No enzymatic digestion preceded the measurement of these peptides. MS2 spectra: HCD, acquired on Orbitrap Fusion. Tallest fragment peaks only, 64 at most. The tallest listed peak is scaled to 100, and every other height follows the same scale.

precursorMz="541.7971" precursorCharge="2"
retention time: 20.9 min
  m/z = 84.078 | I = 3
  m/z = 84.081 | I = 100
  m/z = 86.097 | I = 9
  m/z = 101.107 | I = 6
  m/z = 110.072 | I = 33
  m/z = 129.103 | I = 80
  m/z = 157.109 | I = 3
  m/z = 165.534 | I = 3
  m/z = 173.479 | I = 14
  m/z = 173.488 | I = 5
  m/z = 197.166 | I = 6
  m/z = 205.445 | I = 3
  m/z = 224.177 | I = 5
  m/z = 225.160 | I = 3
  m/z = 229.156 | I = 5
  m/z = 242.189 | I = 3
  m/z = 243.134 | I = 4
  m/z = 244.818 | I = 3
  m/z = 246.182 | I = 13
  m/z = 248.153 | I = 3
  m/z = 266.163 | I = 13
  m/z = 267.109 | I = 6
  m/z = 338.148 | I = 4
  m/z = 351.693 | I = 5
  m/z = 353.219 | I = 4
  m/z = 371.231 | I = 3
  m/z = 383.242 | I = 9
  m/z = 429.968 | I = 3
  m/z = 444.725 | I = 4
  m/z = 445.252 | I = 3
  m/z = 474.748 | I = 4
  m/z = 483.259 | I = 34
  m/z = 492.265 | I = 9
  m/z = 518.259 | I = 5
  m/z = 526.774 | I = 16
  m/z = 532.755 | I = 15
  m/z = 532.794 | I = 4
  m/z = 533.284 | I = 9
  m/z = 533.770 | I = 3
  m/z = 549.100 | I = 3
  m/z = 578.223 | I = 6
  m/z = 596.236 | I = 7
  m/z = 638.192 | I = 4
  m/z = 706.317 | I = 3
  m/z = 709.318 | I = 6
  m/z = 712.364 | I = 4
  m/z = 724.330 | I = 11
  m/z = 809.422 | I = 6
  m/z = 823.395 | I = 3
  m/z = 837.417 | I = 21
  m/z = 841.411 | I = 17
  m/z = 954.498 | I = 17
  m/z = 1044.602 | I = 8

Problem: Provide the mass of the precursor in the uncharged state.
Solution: Subtract 1.00728 from the m/z and multiply the result by 2: 1081.580 Da.

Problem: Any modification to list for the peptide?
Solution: No, none to report.

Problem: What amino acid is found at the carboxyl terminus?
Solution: V, valine.

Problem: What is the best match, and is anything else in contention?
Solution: KLEEAEHKV
Confidence: 99%

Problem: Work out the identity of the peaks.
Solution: {"246.182": "y2 +KV", "383.242": "y3 +H", "712.364": "y6 +EAE", "841.411": "y7 +E", "954.498": "y8 +L", "242.189": "b2 +KL", "371.231": "b3 +E", "837.417": "b7", "483.259": "b8 2+ +K", "229.156": "y2-NH3", "823.395": "y7-H2O", "224.177": "b2-H2O", "225.160": "b2-NH3", "353.219": "b3-H2O", "474.748": "b8-NH3 2+", "101.107": "a1", "809.422": "a7", "532.794": "precursor-H2O 2+", "533.284": "precursor-NH3 2+", "338.148": "int. AEH", "84.081": "imm. K-NH3", "86.097": "imm. L/I", "110.072": "imm. H"}

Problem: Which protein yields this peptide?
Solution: Homeobox protein cut-like 1 (CUX1, P39880), residues 189 to 197.

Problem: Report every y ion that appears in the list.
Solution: y2, y3, y6, y7 and y8.

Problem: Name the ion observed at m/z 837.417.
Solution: That peak, m/z 837.417, is b7: the first 7 residues (KLEEAEH), charge 1+.

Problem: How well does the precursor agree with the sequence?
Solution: The calculated m/z comes out at 541.7957, for an error of +2.7 ppm.